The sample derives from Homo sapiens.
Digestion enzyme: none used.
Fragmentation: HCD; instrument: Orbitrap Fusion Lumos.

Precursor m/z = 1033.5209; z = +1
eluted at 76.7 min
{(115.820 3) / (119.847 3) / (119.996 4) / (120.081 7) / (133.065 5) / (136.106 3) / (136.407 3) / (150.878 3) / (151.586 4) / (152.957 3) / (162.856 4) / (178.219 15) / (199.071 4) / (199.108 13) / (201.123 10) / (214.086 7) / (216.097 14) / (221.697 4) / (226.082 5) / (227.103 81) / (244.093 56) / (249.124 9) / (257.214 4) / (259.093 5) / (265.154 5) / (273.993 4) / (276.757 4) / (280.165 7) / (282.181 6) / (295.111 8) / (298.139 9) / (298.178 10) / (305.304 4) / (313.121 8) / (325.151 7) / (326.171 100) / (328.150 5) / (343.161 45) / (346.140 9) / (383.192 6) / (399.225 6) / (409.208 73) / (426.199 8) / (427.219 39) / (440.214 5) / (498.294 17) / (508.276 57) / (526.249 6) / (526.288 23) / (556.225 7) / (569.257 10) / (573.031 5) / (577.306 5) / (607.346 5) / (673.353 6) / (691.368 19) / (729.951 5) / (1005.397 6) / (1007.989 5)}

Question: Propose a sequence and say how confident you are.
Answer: NEVPEVTVF 98%

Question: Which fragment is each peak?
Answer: {"immonium F": 120.08, "a2": 216.10, "b2": 244.09, "y2": 265.15, "int. EVP": 326.17, "b3": 343.16, "int. PEVT": 427.22, "b4": 440.21, "int. PEVTV": 526.29, "b5": 569.26, "y6-H2O": 673.35, "y6": 691.37}